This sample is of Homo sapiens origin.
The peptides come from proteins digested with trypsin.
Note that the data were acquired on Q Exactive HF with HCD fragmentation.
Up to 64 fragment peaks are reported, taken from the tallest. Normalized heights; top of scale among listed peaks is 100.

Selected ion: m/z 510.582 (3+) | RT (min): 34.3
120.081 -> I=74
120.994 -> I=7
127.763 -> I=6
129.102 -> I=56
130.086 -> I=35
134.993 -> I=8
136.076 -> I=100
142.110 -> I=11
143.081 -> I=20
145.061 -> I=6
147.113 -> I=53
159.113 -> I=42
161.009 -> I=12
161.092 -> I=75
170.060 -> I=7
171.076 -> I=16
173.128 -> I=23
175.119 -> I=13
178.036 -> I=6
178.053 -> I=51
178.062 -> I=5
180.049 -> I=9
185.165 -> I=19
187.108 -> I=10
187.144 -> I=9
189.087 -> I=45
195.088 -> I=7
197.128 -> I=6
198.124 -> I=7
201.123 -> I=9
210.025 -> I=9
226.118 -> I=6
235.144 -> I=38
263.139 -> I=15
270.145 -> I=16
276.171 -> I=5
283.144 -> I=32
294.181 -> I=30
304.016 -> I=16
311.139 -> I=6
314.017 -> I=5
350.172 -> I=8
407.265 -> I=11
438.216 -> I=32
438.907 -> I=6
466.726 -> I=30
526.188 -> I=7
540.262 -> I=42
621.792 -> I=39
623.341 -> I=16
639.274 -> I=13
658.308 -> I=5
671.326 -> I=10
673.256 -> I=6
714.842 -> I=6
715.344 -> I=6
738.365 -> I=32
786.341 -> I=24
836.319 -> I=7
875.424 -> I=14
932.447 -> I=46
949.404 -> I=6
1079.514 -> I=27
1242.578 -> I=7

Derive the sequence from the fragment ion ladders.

The precursor at m/z 510.582, charge 3+, has a neutral mass of 1528.724 Da.

The y ladder begins at 19.018 (water plus a proton) and is read from the C-terminus:
y1 147.113: +128.095 = K
y2 294.181: +147.068 = F
y3 407.265: +113.084 = L/I
y5 623.341: +216.076 = maybe D + T, or E + S; order not shown
y6 738.365: +115.024 = D
y7 875.424: +137.059 = H
y8 932.447: +57.023 = G
y9 1079.514: +147.067 = F
y10 1242.578: +163.064 = Y
Gap from the last y ion to MH+: 287.15 = maybe M + R; order not shown

Sequence with mass gaps: <gap 287.15>YFGHD<gap 216.076>LFK. Leu and Ile weigh the same, so both are written L.

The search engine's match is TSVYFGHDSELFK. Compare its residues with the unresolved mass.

- TSV: calculated 287.148, observed 287.15
- SE: calculated 216.075, observed 216.076
The whole peptide comes to 1528.720 Da, against 1528.724 measured.

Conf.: firm, 99%
Ion assignments: y1 147.113; y2 294.181; y3 407.265; y5 623.341; y6 738.365; y7 875.424; y7++ 438.216; y8 932.447; y8++ 466.726; y9 1079.514; y9++ 540.262; y10 1242.578; y10++ 621.792; y11++ 671.326; y12++ 714.842; b2 189.087; y1-H2O 129.102; y1-NH3 130.086; y2-H2O 276.171; b2-H2O 171.076; b3-H2O 270.145; a2 161.092; internal-SV-CO 159.113; internal-SV 187.108; internal-GH 195.088; internal-VY-CO 235.144; internal-VY 263.139; internal-YF-CO 283.144; internal-YF 311.139; internal-SVY 350.172; Imm-F 120.081; Imm-Y 136.076; y12++ isotope 715.344